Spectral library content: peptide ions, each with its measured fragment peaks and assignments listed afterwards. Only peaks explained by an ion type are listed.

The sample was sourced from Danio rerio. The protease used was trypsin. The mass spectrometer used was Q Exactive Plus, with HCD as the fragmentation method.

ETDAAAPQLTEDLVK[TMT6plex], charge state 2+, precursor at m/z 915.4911
102.055|105 [a1]
213.086|98 [b2-H2O]
226.118|369 [int PQ]
230.169|286 [tag ion]
258.107|109 [int DAA]
288.118|114 [int TDA]
328.113|166 [b3-H2O]
339.201|173 [int PQL]
346.123|89 [b3]
359.154|100 [int TDAA]
376.274|760 [y1]
399.149|252 [b4-H2O]
417.160|121 [b4]
470.186|215 [b5-H2O]
475.342|262 [y2]
488.196|173 [b5]
541.223|103 [b6-H2O]
559.234|90 [b6]
588.425|308 [y3]
636.371|238 [y9++]
703.452|207 [y4]
832.493|187 [y5]
933.541|410 [y6]
1046.625|235 [y7]
1271.736|999 [y9]
1342.773|157 [y10]
Confidence in the match: 99%

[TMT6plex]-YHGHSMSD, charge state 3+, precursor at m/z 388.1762
104.053|204 [Imm-M]
110.071|776 [Imm-H]
116.034|134 [y1-H2O]
134.044|494 [y1]
203.065|103 [y2-H2O]
221.076|317 [y2]
230.169|201 [tag ion]
265.648|99 [b2++]
362.688|558 [b4++]
365.236|61 [a1]
393.232|121 [b1]
397.199|999 [b5-H2O++]
406.204|908 [b5++]
462.718|72 [b6-H2O++]
502.296|66 [a2]
530.289|184 [b2]
587.311|388 [b3]
Confidence in the match: 99%

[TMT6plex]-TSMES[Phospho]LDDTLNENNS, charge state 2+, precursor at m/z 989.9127
203.065|427 [y2-NH3]
230.168|940 [tag ion]
317.107|753 [y3-NH3]
331.215|399 [b1]
334.133|360 [y3]
358.133|358 [int NEN]
549.286|514 [b3]
678.328|611 [b4]
747.349|640 [b5-H3PO4]
860.431|893 [b6-H3PO4]
975.456|859 [b7-H3PO4]
1073.435|352 [b7]
1090.484|999 [b8-H3PO4]
1191.532|568 [b9-H3PO4]
1271.506|461 [b9-H2O]
1304.616|556 [b10-H3PO4]
Confidence in the match: 99%